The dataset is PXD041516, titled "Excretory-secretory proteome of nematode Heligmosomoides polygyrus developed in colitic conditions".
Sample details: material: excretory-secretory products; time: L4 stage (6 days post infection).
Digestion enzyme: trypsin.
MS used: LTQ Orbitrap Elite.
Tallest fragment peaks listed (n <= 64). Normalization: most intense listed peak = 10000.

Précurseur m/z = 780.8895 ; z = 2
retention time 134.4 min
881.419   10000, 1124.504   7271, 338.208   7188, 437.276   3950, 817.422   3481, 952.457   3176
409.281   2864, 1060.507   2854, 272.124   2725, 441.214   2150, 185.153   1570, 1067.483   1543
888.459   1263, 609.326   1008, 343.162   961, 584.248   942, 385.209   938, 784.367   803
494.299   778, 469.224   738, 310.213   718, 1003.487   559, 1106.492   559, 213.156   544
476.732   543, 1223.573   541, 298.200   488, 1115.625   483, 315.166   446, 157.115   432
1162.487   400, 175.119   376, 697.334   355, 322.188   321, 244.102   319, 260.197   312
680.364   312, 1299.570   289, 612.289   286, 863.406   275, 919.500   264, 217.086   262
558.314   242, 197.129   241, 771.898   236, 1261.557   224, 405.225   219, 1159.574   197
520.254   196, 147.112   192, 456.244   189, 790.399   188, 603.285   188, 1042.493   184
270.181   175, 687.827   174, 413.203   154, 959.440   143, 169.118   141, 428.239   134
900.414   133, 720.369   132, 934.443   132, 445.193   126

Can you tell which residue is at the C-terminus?
R (arginine).

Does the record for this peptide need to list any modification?
Yes, the peptide has cyclisation to pyroglutamate on the N-terminus and oxidation on M12.

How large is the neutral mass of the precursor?
1559.764 Da, calculated as (m/z − 1.00728) × 2.

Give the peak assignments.
175.119 -> y1+ +R, 322.188 -> y2+ +F, 469.224 -> y3+ +M(ox), 584.248 -> y4+ +D, 697.334 -> y5+ +L, 784.367 -> y6+ +S, 881.419 -> y7+ +P, 441.214 -> y7++, 952.457 -> y8+ +A, 476.732 -> y8++, 1067.483 -> y9+ +D, 1124.504 -> y10+ +G, 1223.573 -> y11+ +V, 612.289 -> y11++, 338.208 -> b3+ +(pyro)-QIL, 437.276 -> b4+ +V, 494.299 -> b5+ +G, 609.326 -> b6+ +D, 680.364 -> b7+ +A, 405.225 -> y3-CH4SO+, 520.254 -> y4-CH4SO+, 720.369 -> y6-CH4SO+, 817.422 -> y7-CH4SO+, 863.406 -> y7-H2O+, 888.459 -> y8-CH4SO+, 934.443 -> y8-H2O+, 1003.487 -> y9-CH4SO+, 1060.507 -> y10-CH4SO+, 1106.492 -> y10-H2O+, 1159.574 -> y11-CH4SO+, 603.285 -> y11-H2O++, 197.129 -> a2+, 310.213 -> a3+, 409.281 -> a4+, 270.181 -> internal LVG, 272.124 -> internal VGD, 343.162 -> internal VGDA, 385.209 -> internal LVGD, 413.203 -> internal PSLD

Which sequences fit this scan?
(pyro)-QILVGDAPSLDM(ox)FR
Probability correct: 99%

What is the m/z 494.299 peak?
m/z 494.299: b5+, the first 5 residues (QILVG), charge 1+.